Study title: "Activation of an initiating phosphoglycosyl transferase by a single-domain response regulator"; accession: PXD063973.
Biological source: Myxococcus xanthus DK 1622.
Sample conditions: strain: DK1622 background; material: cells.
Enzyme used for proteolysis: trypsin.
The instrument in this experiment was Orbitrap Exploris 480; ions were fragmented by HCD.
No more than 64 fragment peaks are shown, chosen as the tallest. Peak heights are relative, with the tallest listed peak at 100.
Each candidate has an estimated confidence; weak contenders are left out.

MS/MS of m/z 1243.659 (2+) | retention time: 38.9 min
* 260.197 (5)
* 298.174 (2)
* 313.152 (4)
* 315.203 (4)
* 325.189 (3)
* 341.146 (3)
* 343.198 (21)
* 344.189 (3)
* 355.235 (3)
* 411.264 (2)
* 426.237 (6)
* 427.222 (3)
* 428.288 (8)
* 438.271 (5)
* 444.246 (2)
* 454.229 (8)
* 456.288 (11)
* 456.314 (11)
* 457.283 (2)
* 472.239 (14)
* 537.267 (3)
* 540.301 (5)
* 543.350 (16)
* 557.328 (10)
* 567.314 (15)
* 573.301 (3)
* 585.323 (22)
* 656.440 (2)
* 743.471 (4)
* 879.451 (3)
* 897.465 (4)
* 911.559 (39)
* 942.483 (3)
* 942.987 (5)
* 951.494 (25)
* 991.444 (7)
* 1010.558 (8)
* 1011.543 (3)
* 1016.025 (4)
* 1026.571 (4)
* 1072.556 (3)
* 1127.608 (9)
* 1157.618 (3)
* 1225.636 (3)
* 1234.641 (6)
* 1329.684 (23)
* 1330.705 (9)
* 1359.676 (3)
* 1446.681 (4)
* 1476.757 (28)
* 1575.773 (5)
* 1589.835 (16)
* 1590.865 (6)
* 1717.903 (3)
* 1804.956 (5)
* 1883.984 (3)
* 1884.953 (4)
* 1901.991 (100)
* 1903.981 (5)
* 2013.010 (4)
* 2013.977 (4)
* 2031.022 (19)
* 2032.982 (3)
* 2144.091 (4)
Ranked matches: {"TGALLEPSQLFSDTDPASLSPVLK": "confident"}
Modifications: none
Elemental formula: C111H180N26O38
Intensity explained: 85%
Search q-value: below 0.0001
Source protein: GmrSD restriction endonucleases N-terminal domain-containing protein (MXAN_0098, Q1DG42)
Order taken from the database: T1-L4, S12-D13, P16-A17, P21-V22, L23-K24
Peak identities: y2 (260.197) | y4 (456.314) | y5 (543.350) | y6 (656.440) | y7 (743.471) | y9 (911.559) | y10 (1026.571) | y13 (1329.684) | y14 (1476.757) | y15 (1589.835) | y16 (1717.903) | y17 (1804.956) | y18 (1901.991) | y18++ (951.494) | y19++ (1016.025) | y20 (2144.091) | y20++ (1072.556) | b4 (343.198) | b5 (456.288) | b6 (585.323) | b9 (897.465) | b10 (1010.558) | b11 (1157.618) | b13 (1359.676) | b15 (1575.773) | b20 (2031.022) | y12-NH3 (1225.636) | y18-H2O (1883.984) | y18-NH3 (1884.953) | y18-H2O++ (942.483) | y18-NH3++ (942.987) | b4-H2O (325.189) | b5-H2O (438.271) | b6-H2O (567.314) | b9-H2O (879.451) | b20-H2O (2013.010) | b20-NH3 (2013.977) | a4 (315.203) | a5 (428.288) | a6 (557.328) | precursor-H2O++ (1234.641) | int. LSP (298.174) | int. PSQ (313.152) | int. GALL (355.235) | int. PSQL (426.237) | int. LEPS (427.222) | int. PSQLF (573.301)